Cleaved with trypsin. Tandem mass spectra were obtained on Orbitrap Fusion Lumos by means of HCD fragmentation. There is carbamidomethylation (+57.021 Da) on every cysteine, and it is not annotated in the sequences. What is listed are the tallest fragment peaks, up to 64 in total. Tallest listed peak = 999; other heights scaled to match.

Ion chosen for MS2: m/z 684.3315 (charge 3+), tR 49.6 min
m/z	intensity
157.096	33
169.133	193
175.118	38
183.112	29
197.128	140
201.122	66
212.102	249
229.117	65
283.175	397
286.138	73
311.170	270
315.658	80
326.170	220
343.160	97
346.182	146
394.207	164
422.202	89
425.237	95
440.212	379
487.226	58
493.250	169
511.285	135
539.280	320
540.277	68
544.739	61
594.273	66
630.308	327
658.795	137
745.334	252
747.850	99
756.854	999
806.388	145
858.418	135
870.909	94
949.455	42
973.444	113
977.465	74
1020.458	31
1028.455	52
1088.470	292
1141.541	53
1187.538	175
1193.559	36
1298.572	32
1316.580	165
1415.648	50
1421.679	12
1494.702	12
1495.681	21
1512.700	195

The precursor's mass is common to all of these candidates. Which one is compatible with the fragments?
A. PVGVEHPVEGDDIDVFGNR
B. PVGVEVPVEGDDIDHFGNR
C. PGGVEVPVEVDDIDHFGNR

PGGVEVPVEVDDIDHFGNR, candidate C.

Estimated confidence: confident
Peak annotations: y13(2+) at 756.85 | a4 at 283.18 | b5 at 440.21 | y5 at 630.31 | b6 at 539.28 | y9 at 1088.47 | b4 at 311.17 | y6 at 745.33 | b3 at 212.10 | EVP internal at 326.17 | y13 at 1512.70 | VP-CO internal at 169.13 | y10 at 1187.54 | y4 at 493.25 | y11 at 1316.58 | y3 at 346.18 | y14(2+) at 806.39 | VP internal at 197.13 | y11(2+) at 658.80 | y7 at 858.42 | a6 at 511.29 | y8 at 973.44 | y13-H2O(2+) at 747.85 | GGVE internal at 343.16 | VEVP internal at 425.24 | y15(2+) at 870.91 | b5-H2O at 422.20 | y5(2+) at 315.66 | y18(2+) at 977.47 | GVE internal at 286.14 | VE-CO internal at 201.12 | y10(2+) at 594.27 | VE internal at 229.12 | y9(2+) at 544.74 | y8(2+) at 487.23 | y12 at 1415.65 | y1 at 175.12 | b12 at 1193.56 | GV internal at 157.10 | y11-H2O at 1298.57 | y13-NH3 at 1495.68 | y13-H2O at 1494.70 | b14 at 1421.68